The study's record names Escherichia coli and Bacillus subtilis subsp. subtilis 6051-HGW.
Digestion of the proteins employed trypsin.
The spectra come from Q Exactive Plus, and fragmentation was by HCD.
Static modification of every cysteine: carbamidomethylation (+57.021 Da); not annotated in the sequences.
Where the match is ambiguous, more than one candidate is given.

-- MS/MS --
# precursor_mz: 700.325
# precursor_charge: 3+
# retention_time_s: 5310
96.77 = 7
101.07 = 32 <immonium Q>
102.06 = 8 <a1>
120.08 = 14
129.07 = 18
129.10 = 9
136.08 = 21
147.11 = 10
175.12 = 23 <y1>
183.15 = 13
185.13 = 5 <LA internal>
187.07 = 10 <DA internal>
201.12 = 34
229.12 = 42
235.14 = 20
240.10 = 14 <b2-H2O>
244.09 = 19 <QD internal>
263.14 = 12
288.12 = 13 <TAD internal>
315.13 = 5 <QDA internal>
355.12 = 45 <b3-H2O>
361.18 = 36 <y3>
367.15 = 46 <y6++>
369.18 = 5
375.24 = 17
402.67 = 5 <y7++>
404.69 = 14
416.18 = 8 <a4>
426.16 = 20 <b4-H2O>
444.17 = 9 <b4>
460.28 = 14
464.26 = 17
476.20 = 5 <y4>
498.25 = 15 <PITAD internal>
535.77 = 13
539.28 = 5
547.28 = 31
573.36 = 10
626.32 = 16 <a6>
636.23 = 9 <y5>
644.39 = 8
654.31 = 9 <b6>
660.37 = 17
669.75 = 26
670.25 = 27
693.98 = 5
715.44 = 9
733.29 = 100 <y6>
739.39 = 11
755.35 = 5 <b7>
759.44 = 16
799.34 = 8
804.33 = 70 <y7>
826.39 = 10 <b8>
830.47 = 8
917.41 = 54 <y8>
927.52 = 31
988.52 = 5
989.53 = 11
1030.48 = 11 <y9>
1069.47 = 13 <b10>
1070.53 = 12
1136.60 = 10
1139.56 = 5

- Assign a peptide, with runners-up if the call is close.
  EQDAPITADQLLAPCDGER
Confidence: 99%